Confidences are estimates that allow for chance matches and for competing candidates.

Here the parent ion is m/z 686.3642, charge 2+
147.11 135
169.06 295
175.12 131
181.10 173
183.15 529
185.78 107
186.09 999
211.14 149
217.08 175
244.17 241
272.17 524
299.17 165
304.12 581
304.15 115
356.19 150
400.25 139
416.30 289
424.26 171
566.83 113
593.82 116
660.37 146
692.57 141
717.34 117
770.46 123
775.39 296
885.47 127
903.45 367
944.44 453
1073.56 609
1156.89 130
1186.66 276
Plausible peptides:
  GQLGLQDEDLRK - 99%
Chemical formula: C57H98N18O21
Share of listed intensity explained: 48%
Cleavages seen: 8 of 11
Species: Bos taurus
Cleavage: one end was not made by the enzyme
Stretches of unproven order: G1-Q2, E8-D9, L10-R11
Explained peaks:
147.11 135 y1
169.06 295 b2-NH3
175.12 131 unassigned
181.10 173 unassigned
183.15 529 unassigned
185.78 107 unassigned
186.09 999 b2
211.14 149 unassigned
217.08 175 unassigned
244.17 241 unassigned
272.17 524 unassigned
299.17 165 b3
304.12 581 unassigned
304.15 115 unassigned
356.19 150 b4
400.25 139 unassigned
416.30 289 y3
424.26 171 unassigned
566.83 113 unassigned
593.82 116 y10(2+)
660.37 146 y5
692.57 141 unassigned
717.34 117 unassigned
770.46 123 unassigned
775.39 296 y6
885.47 127 unassigned
903.45 367 y7
944.44 453 unassigned
1073.56 609 y9
1156.89 130 unassigned
1186.66 276 y10

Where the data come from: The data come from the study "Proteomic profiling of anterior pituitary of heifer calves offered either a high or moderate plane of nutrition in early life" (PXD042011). Organism of origin: Bos taurus. Sample details: material: anterior pituitary; time: 21 weeks of age. The enzyme used for digestion was trypsin. Data were collected with HCD fragmentation on Q Exactive HF.